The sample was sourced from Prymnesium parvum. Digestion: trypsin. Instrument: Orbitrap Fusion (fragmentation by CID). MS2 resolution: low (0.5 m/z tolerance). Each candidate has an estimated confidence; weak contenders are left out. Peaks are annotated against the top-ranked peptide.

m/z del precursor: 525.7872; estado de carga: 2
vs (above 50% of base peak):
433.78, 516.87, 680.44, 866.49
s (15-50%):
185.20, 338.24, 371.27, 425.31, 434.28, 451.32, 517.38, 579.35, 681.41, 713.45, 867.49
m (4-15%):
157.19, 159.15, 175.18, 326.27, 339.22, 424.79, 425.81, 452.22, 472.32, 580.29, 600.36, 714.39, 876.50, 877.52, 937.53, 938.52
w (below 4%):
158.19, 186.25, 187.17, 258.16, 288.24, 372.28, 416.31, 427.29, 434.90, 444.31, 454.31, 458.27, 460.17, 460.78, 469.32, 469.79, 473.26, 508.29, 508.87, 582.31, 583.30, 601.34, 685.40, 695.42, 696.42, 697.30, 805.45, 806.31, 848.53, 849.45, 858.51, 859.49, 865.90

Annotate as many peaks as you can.
- W immonium, 159.15
- y1, 175.18
- b2, 185.20
- y2, 338.24
- b3, 371.27
- b3 13C, 372.28
- y6-18^2, 424.79
- y6^2, 433.78
- y3, 451.32
- y3 13C, 452.22
- b4-18, 454.31
- b4, 472.32
- b4 13C, 473.26
- parent-18^2, 516.87
- y4, 579.35
- y4 13C, 580.29
- b5-18, 582.31
- b5, 600.36
- b5 13C, 601.34
- y5, 680.44
- y5 13C, 681.41
- b6-18, 695.42
- b6, 713.45
- b6 13C, 714.39
- y6, 866.49
- y6 13C, 867.49
- b7, 876.50
- b7 13C, 877.52
- y7, 937.53
- y7 13C, 938.52

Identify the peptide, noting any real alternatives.
LAWTQLYR, 0.99

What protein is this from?
Large ribosomal subunit protein eL24-related N-terminal domain-containing protein (AB1Y20_002716, A0AB34JCK1), residues 51 to 58.